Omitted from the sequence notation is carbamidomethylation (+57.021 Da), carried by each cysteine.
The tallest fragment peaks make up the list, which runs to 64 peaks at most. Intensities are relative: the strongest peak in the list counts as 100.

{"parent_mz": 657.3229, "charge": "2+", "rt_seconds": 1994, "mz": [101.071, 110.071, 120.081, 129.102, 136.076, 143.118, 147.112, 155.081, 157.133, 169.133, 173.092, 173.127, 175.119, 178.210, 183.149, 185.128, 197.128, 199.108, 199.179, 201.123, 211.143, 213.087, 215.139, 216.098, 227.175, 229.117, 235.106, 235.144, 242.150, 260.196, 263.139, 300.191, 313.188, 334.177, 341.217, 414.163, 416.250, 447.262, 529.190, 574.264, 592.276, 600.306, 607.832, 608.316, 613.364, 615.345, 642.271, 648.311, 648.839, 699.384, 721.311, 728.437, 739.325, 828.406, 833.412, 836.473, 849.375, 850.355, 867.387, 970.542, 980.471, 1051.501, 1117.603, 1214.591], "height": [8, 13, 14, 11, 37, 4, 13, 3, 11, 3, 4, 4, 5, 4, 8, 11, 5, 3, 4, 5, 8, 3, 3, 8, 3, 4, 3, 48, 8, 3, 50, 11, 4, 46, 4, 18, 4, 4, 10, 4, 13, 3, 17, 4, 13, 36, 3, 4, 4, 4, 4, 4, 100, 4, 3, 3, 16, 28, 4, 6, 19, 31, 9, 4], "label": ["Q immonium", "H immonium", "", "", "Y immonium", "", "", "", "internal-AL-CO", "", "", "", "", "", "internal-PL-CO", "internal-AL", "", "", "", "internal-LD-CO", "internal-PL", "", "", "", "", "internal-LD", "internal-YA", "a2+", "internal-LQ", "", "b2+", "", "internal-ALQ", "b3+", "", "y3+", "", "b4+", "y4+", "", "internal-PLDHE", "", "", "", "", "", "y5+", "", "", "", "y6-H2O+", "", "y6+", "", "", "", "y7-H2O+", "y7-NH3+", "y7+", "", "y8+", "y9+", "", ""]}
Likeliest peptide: VYALQPLDHEE
Match confidence: high
PTMs: none; Elemental formula: C59H88N14O20; Theoretical neutral mass: 1312.6299 Da; Share of listed intensity explained: 68%; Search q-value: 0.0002; Order not fixed by the main ion series: V1-Y2, H9-E11

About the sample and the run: The sample: run type: standard; material: synthetic tryptic peptide pool. Instrument used: Orbitrap Fusion ETD. Fragmentation used: HCD. Material: synthetic peptides.